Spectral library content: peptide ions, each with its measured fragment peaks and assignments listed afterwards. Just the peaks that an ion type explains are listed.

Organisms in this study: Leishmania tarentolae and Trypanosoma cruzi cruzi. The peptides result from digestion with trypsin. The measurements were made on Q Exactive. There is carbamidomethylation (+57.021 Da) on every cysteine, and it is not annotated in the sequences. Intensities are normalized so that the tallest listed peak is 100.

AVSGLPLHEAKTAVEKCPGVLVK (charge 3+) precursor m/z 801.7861
MZ: 171.113 | rel: 36 | annotation: b2
MZ: 246.181 | rel: 9 | annotation: y2
MZ: 258.144 | rel: 12 | annotation: b3
MZ: 297.155 | rel: 20 | annotation: b4-H2O
MZ: 315.165 | rel: 27 | annotation: b4
MZ: 329.181 | rel: 32 | annotation: internal EAK
MZ: 400.255 | rel: 30 | annotation: a5
MZ: 428.250 | rel: 19 | annotation: b5
MZ: 477.244 | rel: 16 | annotation: internal PLHE
MZ: 602.839 | rel: 9 | annotation: b12++
MZ: 612.408 | rel: 30 | annotation: y6
MZ: 745.085 | rel: 16 | annotation: y21+++
MZ: 745.415 | rel: 27 | annotation: y21+++ iso1
MZ: 772.439 | rel: 18 | annotation: y7
MZ: 883.487 | rel: 23 | annotation: y16++
MZ: 900.532 | rel: 19 | annotation: y8
MZ: 988.554 | rel: 100 | annotation: y18++
MZ: 1029.579 | rel: 25 | annotation: y9
MZ: 1117.117 | rel: 55 | annotation: y21++
MZ: 1128.645 | rel: 16 | annotation: y10
MZ: 1300.729 | rel: 12 | annotation: y12
Posterior probability: 99%

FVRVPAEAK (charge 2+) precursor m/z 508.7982
MZ: 72.081 | rel: 7 | annotation: imm. V
MZ: 84.081 | rel: 58 | annotation: imm. K-NH3
MZ: 102.055 | rel: 14 | annotation: imm. E
MZ: 120.081 | rel: 20 | annotation: imm. F
MZ: 129.102 | rel: 69 | annotation: y1-H2O
MZ: 130.086 | rel: 48 | annotation: y1-NH3
MZ: 147.112 | rel: 69 | annotation: y1
MZ: 200.138 | rel: 9 | annotation: y2-H2O
MZ: 218.149 | rel: 76 | annotation: y2
MZ: 219.149 | rel: 18 | annotation: a2
MZ: 298.141 | rel: 7 | annotation: internal PAE
MZ: 386.218 | rel: 10 | annotation: b3-NH3
MZ: 400.226 | rel: 13 | annotation: b7++
MZ: 403.242 | rel: 11 | annotation: b3
MZ: 502.312 | rel: 14 | annotation: b4
MZ: 515.285 | rel: 13 | annotation: y5
MZ: 670.400 | rel: 27 | annotation: b6
MZ: 771.449 | rel: 23 | annotation: a7
MZ: 799.445 | rel: 100 | annotation: b7
MZ: 842.482 | rel: 10 | annotation: a8
MZ: 870.476 | rel: 26 | annotation: b8
Posterior probability: 99%

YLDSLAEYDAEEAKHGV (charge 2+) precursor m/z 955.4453
MZ: 136.075 | rel: 100 | annotation: imm. Y
MZ: 201.123 | rel: 11 | annotation: internal SL
MZ: 203.066 | rel: 13 | annotation: internal DS
MZ: 249.159 | rel: 98 | annotation: a2
MZ: 259.091 | rel: 26 | annotation: internal EE
MZ: 277.154 | rel: 39 | annotation: b2
MZ: 298.139 | rel: 41 | annotation: internal LDS-H2O
MZ: 312.166 | rel: 62 | annotation: y3
MZ: 316.149 | rel: 32 | annotation: internal LDS
MZ: 387.188 | rel: 20 | annotation: internal DSLA
MZ: 392.181 | rel: 49 | annotation: b3
MZ: 440.262 | rel: 26 | annotation: y4
MZ: 461.204 | rel: 31 | annotation: b4-H2O
MZ: 479.217 | rel: 41 | annotation: b4
MZ: 511.299 | rel: 27 | annotation: y5
MZ: 574.285 | rel: 11 | annotation: b5-H2O
MZ: 640.339 | rel: 17 | annotation: y6
MZ: 769.385 | rel: 14 | annotation: y7
MZ: 840.418 | rel: 34 | annotation: y8
MZ: 1118.505 | rel: 50 | annotation: y10
MZ: 1229.542 | rel: 11 | annotation: y11-H2O
MZ: 1247.553 | rel: 57 | annotation: y11
MZ: 1318.587 | rel: 80 | annotation: y12
MZ: 1431.673 | rel: 15 | annotation: y13
MZ: 1432.686 | rel: 17 | annotation: y13 iso1
MZ: 1518.700 | rel: 13 | annotation: y14
MZ: 1633.730 | rel: 22 | annotation: y15
MZ: 1634.723 | rel: 33 | annotation: y15 iso1
Posterior probability: 99%

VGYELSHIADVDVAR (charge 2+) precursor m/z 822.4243
MZ: 136.076 | rel: 63 | annotation: imm. Y
MZ: 175.119 | rel: 23 | annotation: y1
MZ: 293.111 | rel: 26 | annotation: internal YE
MZ: 345.223 | rel: 56 | annotation: y3
MZ: 350.136 | rel: 26 | annotation: internal GYE
MZ: 449.207 | rel: 26 | annotation: b4
MZ: 559.322 | rel: 41 | annotation: y5
MZ: 745.382 | rel: 100 | annotation: y7
MZ: 858.470 | rel: 77 | annotation: y8
MZ: 995.527 | rel: 46 | annotation: y9
MZ: 1082.555 | rel: 84 | annotation: y10
Posterior probability: 99%